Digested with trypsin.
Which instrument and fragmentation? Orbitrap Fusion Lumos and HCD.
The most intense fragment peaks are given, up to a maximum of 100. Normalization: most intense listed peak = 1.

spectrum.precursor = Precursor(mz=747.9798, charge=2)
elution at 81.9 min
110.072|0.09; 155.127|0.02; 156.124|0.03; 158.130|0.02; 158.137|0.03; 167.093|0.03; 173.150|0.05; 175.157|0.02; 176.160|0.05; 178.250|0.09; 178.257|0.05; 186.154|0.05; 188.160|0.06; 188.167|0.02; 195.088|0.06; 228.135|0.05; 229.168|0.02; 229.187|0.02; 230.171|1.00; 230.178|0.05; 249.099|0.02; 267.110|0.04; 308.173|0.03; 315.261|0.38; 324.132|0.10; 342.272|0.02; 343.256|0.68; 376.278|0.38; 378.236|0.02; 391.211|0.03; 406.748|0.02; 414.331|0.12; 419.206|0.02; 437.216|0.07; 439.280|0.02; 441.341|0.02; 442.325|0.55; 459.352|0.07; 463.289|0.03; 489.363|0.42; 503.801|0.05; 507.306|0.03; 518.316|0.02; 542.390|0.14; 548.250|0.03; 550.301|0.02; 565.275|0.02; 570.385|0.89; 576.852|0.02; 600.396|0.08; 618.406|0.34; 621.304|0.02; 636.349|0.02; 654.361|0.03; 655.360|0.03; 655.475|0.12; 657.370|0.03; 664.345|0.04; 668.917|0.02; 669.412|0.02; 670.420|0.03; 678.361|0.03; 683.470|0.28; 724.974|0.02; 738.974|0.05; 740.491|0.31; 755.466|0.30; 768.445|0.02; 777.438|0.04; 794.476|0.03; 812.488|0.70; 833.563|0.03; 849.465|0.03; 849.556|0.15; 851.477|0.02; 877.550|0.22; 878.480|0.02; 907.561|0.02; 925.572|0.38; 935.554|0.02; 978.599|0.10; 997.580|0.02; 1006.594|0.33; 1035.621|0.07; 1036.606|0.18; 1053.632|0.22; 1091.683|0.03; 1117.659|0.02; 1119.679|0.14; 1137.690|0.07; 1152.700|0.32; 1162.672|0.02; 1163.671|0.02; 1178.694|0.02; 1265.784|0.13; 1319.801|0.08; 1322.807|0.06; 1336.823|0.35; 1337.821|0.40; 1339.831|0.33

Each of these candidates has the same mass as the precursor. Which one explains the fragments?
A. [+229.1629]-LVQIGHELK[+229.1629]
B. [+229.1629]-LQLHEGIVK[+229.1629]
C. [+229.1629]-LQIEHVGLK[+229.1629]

(A)

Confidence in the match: 99%
Ion assignments:
376.278 y1 +K[+229.1629]
489.363 y2 +L
618.406 y3 +E
755.466 y4 +H
378.236 y4(2+)
812.488 y5 +G
406.748 y5(2+)
925.572 y6 +I
463.289 y6(2+)
1053.632 y7 +Q
1152.700 y8 +V
576.852 y8(2+)
343.256 b1 +[+229.1629]-L
442.325 b2 +V
570.385 b3 +Q
683.470 b4 +I
740.491 b5 +G
877.550 b6 +H
439.280 b6(2+)
1006.594 b7 +E
503.801 b7(2+)
1119.679 b8 +L
600.396 y3-H2O
794.476 y5-H2O
907.561 y6-H2O
1035.621 y7-H2O
1036.606 y7-NH3
518.316 y7-H2O(2+)
315.261 a1
414.331 a2
542.390 a3
655.475 a4
849.556 a6
978.599 a7
1091.683 a8
738.974 p-H2O(2+)
167.093 internal-GH-CO
195.088 internal-GH
228.135 internal-VQ
249.099 internal-HE-H2O
267.110 internal-HE
308.173 internal-IGH
324.132 internal-GHE
437.216 internal-IGHE
110.072 imm H
230.171 intact tag